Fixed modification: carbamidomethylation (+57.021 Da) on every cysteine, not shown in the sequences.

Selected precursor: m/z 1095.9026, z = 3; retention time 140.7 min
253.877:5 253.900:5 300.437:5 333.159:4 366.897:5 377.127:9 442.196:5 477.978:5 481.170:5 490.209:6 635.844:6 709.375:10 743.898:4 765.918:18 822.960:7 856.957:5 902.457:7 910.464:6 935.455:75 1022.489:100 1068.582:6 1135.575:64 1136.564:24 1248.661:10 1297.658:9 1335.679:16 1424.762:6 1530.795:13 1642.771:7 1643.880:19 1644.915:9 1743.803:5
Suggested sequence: LRPLSYPQTDVFLICFSLISPASYENVR
Match confidence: 90%
Modifications: only the fixed ones
Formula: C151H233N37O43S
Calculated mass: 3284.6904 Da
Mass error: -1.3 ppm
From protein: Ras-related C3 botulinum toxin substrate 1 (NEMVEDRAFT_v1g244319, A7SCK6)
Location: 67-94
Protein's organism: Nematostella vectensis
Measured neutral mass: 3284.686 Da
Order not shown by the fragments: L1-V11, C15-F16, P21-R28
Fragment annotation: 442.196 int(PQTD); 635.844 b11++; 709.375 b12++; 765.918 b13++; 935.455 y8; 1022.489 y9; 1135.575 y10; 1248.661 y11; 1335.679 y12; 1642.771 y14

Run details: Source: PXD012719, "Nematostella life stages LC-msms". The sample derives from Nematostella vectensis. Protease for the digest: trypsin. Note that the data were acquired on Q Exactive with HCD fragmentation.